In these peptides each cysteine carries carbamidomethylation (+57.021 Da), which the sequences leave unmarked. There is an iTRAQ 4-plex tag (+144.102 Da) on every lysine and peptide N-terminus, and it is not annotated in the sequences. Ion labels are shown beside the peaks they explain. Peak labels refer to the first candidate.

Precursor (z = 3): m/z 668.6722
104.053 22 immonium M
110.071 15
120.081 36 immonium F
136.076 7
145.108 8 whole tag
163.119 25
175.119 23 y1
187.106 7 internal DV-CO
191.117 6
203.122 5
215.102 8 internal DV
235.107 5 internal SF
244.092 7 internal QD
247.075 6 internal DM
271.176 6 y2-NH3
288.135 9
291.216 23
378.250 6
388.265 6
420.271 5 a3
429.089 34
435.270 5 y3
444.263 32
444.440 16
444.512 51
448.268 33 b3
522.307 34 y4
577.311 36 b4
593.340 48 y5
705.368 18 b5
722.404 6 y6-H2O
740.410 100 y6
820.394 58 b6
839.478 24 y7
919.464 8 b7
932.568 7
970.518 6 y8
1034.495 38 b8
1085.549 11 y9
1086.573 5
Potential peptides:
- FGVEQDVDMVFASFIR (prob. 99%)
Mods: only the fixed ones
Molecular formula: C89[13C]3H138N21[15N]O26S
Mass error: +0.2 ppm
Intensity explained: 69%
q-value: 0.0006
Taxon: Homo sapiens
Neutral mass: 2002.995 Da

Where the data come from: The sample was sourced from Homo sapiens. Recorded for this sample: strain: HCT116; material: cells; health: colorectal cancer; itraq mix: metastatic clone (116, 117) vs non-metastatic parent clone (114, 115). Cleavage enzyme: trypsin. MS instrument: LTQ Orbitrap Velos.